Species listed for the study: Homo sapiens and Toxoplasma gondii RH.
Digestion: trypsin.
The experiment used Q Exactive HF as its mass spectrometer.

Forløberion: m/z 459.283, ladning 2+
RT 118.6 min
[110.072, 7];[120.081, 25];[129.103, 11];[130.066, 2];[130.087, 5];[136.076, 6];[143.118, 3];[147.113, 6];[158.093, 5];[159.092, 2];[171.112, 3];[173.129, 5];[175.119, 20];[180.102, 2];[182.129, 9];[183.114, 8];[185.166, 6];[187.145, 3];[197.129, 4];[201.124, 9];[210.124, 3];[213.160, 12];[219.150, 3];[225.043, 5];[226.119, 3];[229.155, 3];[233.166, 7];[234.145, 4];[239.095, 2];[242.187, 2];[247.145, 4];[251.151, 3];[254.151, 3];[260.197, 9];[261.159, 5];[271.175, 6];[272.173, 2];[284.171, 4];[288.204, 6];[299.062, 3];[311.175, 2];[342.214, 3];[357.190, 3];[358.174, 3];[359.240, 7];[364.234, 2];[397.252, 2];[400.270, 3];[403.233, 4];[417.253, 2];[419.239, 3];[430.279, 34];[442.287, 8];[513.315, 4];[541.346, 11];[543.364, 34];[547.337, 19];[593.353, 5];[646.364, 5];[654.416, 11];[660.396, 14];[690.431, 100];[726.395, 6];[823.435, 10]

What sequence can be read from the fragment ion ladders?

The precursor m/z of 459.283 at charge 2+ translates to a neutral mass of 916.551 Da.

y ions in order from the C-terminus, measured from water plus a proton (19.018):
y1 175.119: +156.101 = R
y2 288.204: +113.085 = L/I
y3 359.240: +71.036 = A
y4 430.279: +71.039 = A
y5 543.364: +113.085 = L/I
y6 690.431: +147.067 = F
Mass difference, last y ion to MH+: 227.13 = perhaps A + R, or L/I + N, or Q + V (order unknown)

What the steps support is [227.13]FLAALR; they leave the rest open. Mass does not tell L from I, so L stands for either.

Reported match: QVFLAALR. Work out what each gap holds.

227.13: QV, 227.127 by calculation
The whole peptide comes to 916.549 Da, against 916.551 measured.

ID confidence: 99%
Peaks accounted for: 120.081 -> imm. F, 158.093 -> y1-NH3, 175.119 -> y1, 210.124 -> b2-H2O, 219.150 -> internal VF-CO, 233.166 -> internal FL-CO, 247.145 -> internal VF, 261.159 -> internal FL, 271.175 -> y2-NH3, 288.204 -> y2, 342.214 -> y3-NH3, 357.190 -> b3-H2O, 358.174 -> b3-NH3, 359.240 -> y3, 403.233 -> internal FLAA, 430.279 -> y4, 543.364 -> y5, 690.431 -> y6